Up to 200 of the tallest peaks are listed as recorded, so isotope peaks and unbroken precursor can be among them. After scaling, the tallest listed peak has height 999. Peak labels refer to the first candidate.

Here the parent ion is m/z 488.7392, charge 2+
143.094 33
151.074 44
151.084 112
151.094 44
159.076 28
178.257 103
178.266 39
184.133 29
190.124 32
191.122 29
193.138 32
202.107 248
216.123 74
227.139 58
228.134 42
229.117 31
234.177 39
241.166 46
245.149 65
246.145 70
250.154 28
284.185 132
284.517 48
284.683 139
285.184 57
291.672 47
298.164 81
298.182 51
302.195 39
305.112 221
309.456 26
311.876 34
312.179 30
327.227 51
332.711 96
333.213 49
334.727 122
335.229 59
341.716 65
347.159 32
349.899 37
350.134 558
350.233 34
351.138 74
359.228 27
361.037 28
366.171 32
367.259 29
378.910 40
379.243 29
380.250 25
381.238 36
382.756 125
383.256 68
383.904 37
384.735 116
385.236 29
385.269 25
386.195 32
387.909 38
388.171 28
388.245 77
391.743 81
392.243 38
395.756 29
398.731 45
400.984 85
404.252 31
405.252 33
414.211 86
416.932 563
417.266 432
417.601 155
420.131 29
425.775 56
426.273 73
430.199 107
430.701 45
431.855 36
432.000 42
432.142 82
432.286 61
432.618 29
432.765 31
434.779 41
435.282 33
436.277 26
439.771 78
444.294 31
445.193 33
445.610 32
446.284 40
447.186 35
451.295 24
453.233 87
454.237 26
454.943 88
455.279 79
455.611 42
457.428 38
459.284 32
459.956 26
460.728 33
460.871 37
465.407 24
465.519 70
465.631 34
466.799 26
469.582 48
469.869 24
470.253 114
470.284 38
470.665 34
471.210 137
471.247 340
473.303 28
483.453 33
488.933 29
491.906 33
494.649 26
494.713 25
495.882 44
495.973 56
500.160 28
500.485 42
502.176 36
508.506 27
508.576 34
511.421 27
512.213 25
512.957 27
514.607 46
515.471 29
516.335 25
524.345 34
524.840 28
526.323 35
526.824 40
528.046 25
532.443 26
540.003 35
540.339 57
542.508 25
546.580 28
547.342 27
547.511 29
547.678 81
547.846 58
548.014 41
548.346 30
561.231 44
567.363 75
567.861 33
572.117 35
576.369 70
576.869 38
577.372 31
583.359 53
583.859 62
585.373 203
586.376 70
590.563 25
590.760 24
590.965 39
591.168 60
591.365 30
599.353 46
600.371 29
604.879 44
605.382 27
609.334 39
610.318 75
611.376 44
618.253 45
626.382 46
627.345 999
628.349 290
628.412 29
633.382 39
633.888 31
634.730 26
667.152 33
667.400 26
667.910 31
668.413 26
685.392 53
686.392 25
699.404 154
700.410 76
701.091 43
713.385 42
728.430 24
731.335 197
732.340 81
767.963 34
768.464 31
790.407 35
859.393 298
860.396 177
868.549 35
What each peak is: 246.145 [y2] | 359.228 [y3] | 627.345 [y6] | 790.407 [y7] | 350.134 [b3] | 447.186 [b4] | 561.231 [b5] | 618.253 [b6] | 731.335 [b7] | 859.393 [b8] | 228.134 [y2-H2O] | 229.117 [y2-NH3] | 610.318 [y6-NH3] | 159.076 [a2] | 351.138 [b3 13C] | 628.349 [y6 13C] | 732.340 [b7 13C] | 860.396 [b8 13C]
Match: DAYPNGLQV
How sure: confident, 99%
Molecular formula: C43H65N11O15
Calculated monoisotopic mass: 975.4662 Da
Mass error: -2.4 ppm
Explained intensity: 23%
Bonds covered: 7 of 8
Taxon: Homo sapiens
Observed mass: 975.464 Da
Stretches of unproven order: D1-A2

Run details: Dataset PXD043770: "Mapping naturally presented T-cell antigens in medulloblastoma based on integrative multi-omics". The sample analysed here came from Homo sapiens. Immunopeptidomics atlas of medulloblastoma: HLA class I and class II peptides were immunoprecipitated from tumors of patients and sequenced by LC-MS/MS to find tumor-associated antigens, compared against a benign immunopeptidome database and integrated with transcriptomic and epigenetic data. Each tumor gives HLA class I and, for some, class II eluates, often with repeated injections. Sample conditions: material: brain tumor tissue; clinical group: medulloblastoma; extract: HLA class I immunoprecipitation (W6/32). Undigested sample; no protease applied. Setup: Orbitrap Fusion Lumos, CID.